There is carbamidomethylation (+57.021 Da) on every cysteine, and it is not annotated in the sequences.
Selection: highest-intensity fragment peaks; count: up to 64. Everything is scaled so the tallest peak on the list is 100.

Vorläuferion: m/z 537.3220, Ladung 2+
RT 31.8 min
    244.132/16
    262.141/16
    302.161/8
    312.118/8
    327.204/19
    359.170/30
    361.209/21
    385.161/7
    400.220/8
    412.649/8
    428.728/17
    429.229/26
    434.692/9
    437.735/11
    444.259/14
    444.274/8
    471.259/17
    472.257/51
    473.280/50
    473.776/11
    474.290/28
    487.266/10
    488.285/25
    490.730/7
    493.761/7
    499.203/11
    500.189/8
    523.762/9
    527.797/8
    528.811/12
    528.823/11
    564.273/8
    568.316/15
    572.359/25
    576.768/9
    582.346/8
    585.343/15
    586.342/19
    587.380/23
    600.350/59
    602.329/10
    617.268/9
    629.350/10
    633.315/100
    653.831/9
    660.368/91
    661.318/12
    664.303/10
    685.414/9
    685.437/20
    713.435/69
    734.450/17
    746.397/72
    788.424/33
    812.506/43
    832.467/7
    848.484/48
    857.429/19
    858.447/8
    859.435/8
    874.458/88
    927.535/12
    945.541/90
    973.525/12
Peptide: KPNFLIVDK - 0.99
Elemental formula: C51H84N12O13 | Precursor mass error: +1.3 ppm | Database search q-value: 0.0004 | Residues whose order the peaks leave open: none
Labelled peaks:
244.132: b4++
262.141: y2
359.170: internal PNF
361.209: y3
472.257: internal PNFL
473.280: y8++
474.290: y4
487.266: b4
488.285: internal NFLI
528.811: precursor-NH3++
572.359: a5
582.346: b5-H2O
585.343: internal PNFLI
587.380: y5
600.350: b5
685.437: a6
713.435: b6
734.450: y6
812.506: b7
848.484: y7
927.535: b8
945.541: y8

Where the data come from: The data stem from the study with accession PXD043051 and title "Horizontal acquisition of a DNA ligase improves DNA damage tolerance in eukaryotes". Origin (species): Adineta vaga. Sample details: material: whole animal soluble protein extract. The digesting enzyme was trypsin. Instrument: timsTOF Pro.